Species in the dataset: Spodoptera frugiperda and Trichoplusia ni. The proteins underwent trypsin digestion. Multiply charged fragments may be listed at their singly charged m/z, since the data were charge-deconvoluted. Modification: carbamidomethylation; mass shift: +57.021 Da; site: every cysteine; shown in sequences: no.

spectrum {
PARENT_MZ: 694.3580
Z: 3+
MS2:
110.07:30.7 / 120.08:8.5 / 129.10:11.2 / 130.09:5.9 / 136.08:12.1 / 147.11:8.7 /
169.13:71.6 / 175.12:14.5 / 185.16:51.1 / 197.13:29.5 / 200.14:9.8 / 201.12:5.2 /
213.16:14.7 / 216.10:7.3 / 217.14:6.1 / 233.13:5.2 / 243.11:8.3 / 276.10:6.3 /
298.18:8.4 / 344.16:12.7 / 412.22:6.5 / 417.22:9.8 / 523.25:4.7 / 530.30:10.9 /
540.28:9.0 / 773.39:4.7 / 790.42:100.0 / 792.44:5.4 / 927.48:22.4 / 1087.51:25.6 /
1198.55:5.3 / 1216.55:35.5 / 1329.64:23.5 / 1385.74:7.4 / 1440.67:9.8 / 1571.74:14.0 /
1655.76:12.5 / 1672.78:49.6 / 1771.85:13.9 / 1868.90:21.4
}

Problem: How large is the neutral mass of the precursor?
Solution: Subtract 1.00728 from the m/z and multiply the result by 3: 2080.052 Da.

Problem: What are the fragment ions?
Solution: y6 = 790.42; int VP-CO = 169.13; a2 = 185.16; y13 = 1672.78; y9 = 1216.55; immonium H = 110.07; int VP = 197.13; y8 = 1087.51; y10 = 1329.64; y7 = 927.48; y15 = 1868.90; b2 = 213.16; y1 = 175.12; y12 = 1571.74; y14 = 1771.85; int TNQ = 344.16; y13-NH3 = 1655.76; immonium Y = 136.08; y4 = 530.30; y11-NH3 = 1440.67; y3 = 417.22; int PVTNQ = 540.28; int PVT = 298.18; int NQ = 243.11; int TN = 216.10; int PVTN = 412.22; y9-H2O = 1198.55; int VT = 201.12; y6-NH3 = 773.39

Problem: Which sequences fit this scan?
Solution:
  IVPVTNQIECHPYLNQR - 99%